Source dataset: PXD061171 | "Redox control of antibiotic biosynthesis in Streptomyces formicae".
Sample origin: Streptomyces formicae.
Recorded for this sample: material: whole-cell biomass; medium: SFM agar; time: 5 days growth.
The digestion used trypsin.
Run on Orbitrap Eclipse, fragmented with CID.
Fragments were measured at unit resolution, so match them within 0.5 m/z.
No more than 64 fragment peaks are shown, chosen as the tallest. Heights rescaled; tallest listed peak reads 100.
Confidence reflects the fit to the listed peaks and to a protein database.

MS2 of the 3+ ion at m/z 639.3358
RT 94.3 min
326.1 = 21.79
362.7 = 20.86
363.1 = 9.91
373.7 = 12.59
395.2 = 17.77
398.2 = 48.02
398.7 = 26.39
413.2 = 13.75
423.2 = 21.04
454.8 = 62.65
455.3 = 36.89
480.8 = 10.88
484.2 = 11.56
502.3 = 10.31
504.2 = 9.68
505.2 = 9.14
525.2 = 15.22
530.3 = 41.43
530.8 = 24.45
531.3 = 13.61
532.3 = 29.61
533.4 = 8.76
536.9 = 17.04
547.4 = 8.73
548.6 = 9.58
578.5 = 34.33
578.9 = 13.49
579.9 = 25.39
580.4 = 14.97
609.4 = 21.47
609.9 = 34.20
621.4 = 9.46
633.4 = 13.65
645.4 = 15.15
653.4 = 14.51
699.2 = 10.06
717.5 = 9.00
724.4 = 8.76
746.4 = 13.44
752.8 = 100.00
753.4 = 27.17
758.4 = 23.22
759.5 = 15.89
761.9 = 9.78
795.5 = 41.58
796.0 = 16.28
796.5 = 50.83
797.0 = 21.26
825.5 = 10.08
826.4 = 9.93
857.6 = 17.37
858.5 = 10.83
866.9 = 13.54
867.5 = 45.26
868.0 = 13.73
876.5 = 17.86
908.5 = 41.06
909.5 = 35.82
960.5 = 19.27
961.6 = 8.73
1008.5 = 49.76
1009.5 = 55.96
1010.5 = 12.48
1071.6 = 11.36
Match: (tmtpro)-GGAYAALPVISQASC(cam)F
Conf.: 90%
Modified residues: a TMTpro tag on the N-terminus and carbamidomethylation on C15
Molecular formula: C80[13C]7H135N19[15N]2O25S
Calculated monoisotopic mass: 1914.9834 Da
Error: +1.1 ppm
Matched intensity: 26%
Bonds covered: 8 of 15
Protein: 2',3'-cyclic-nucleotide 2'-phosphodiesterase (KY5_1974, A0A291Q5V7)
Residues whose order the peaks leave open: G1-Y4, P8-I10, S11-Q12, C15-F16
Identified fragments:
326.1,y2+
413.2,y3+
484.2,y4+
699.2,y6+
1008.5,y9+
653.4,b4+
724.4,b5+
795.5,b6+
908.5,b7+
609.4,b10++
752.8,b13++
796.0,b14++
395.2,y3-H2O+